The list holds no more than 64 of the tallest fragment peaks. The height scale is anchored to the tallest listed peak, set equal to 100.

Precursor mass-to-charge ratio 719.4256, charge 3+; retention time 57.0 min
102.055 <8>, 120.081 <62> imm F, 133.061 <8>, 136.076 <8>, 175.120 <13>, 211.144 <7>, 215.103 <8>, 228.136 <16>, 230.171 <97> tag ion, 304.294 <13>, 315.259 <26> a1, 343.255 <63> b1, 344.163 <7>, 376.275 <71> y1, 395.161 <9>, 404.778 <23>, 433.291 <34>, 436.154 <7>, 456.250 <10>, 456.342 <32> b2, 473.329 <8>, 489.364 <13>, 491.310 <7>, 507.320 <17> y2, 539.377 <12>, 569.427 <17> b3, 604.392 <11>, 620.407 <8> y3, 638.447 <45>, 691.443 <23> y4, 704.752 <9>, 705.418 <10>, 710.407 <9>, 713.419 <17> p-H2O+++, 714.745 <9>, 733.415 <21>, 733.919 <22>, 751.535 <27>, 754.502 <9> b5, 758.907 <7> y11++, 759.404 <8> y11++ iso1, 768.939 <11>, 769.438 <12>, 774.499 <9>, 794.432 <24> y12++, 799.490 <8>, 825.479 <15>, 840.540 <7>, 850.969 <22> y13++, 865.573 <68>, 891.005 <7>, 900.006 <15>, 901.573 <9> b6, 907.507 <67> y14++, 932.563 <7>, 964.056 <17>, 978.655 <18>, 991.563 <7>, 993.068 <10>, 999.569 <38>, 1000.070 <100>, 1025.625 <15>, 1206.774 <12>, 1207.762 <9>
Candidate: (+229.16)-ILLANFLAQTEALMK(+229.16) plus a sodium ion in place of a proton (+21.982 Da), site not determined (prob. 90%)
Protein match: Glucose-6-phosphate isomerase (Gpi, Q6P6V0)
Taxon: Rattus norvegicus

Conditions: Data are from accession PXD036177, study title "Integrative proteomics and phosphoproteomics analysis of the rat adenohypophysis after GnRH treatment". organism=Rattus norvegicus. Sample details: material: adenohypophysis; multiplexed conditions: negative control and GnRH (gonadorelin) treated. The sample was digested using trypsin. MS instrument: Q Exactive HF | fragmentation: HCD.